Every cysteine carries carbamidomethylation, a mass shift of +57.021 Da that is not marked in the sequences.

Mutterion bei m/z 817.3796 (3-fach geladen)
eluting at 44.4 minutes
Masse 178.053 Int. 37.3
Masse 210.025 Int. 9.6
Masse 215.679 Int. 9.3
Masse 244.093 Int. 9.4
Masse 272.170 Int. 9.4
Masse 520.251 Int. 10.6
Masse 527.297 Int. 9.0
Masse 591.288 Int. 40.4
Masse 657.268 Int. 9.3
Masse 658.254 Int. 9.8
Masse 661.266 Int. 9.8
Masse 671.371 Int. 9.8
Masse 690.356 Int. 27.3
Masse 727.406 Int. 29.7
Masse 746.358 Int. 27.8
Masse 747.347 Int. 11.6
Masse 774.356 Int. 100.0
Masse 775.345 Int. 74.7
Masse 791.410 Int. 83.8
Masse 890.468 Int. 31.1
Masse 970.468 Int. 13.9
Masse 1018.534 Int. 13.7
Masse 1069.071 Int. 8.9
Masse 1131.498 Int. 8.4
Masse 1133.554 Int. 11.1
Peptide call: RQECSIPVCGQ(deam)DQVTVAM(ox)TPR isolated at M+1
Confidence: probable
PTMs: deamidation on Q11 and oxidation on M18; Calculated mass: 2448.1196 Da; Protein match: Prothrombin (F2, P00734); Protein positions: 178-198; Taxon: Homo sapiens; Residues whose order the peaks leave open: R1-S5, P7-V8, C9-Q11, M18-T19, P20-R21
Peak identities:
y2	272.170
y4	520.251
y5	591.288
y6	690.356
y7	791.410
y8	890.468
y9	1018.534
y10	1133.554
b5	661.266
b6	774.356
b8	970.468
y7-CH4SO	727.406
a6	746.358
int DQ	244.093

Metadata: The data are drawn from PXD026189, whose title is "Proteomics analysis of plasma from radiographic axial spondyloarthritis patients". The sample was obtained from Homo sapiens. Experimental condition: material: depleted plasma; treatment: adalimumab; clinical group: axial spondyloarthritis, responder. Digestion protease: trypsin. Which instrument? Q Exactive HF.